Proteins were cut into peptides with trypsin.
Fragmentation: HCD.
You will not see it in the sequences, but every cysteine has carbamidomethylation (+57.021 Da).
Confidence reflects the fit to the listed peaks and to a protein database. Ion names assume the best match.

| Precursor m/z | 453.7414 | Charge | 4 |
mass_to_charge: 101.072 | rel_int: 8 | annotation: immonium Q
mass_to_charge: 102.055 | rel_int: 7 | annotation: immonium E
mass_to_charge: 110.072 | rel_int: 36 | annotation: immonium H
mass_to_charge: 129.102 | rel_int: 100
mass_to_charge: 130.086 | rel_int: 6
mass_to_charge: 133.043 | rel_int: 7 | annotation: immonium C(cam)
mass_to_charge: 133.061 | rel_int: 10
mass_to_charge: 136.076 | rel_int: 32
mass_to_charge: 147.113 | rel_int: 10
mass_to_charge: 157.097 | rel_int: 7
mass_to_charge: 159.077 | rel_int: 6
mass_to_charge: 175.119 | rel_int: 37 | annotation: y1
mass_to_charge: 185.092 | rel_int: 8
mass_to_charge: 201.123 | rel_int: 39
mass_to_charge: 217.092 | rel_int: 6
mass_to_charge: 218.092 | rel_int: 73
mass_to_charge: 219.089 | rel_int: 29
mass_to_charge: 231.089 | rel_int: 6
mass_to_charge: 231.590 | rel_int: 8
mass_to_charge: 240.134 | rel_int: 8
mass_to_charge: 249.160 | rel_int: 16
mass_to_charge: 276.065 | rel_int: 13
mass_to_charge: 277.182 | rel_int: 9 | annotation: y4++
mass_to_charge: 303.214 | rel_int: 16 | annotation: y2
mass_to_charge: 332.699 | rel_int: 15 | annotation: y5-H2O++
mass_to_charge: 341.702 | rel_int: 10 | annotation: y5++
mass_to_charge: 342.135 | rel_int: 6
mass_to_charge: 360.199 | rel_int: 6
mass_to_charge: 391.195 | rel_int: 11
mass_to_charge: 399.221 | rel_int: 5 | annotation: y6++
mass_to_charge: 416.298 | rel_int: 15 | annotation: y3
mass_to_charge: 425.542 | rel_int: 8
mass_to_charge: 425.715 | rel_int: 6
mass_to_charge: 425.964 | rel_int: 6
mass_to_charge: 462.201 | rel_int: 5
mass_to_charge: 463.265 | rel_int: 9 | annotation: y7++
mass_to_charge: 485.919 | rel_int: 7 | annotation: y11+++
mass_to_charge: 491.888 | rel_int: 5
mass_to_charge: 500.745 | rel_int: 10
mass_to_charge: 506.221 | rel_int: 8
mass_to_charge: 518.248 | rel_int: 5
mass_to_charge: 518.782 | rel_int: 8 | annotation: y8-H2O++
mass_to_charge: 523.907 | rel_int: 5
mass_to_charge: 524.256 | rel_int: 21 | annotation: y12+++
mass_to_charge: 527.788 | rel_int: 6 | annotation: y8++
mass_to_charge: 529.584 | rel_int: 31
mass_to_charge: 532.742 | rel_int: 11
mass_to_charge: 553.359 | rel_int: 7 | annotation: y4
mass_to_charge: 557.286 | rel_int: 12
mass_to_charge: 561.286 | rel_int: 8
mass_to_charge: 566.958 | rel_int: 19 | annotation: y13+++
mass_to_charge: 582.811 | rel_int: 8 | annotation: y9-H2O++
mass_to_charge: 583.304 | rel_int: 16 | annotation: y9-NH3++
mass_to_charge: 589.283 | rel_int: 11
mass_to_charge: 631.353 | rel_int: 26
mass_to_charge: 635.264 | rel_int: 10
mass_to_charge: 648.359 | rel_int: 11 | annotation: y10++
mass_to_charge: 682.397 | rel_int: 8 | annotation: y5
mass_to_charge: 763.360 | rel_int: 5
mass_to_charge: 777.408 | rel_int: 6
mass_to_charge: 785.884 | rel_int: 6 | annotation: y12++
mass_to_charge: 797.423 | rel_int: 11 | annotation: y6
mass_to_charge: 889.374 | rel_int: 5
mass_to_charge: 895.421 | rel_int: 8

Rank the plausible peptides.
LKDCLQEKDEHIKR - confident, 99%
Another precursor seems to contribute: DLLREQHCKEDSER (4+), giving y3 391.195, y4 506.221, y5 635.264, y6 763.360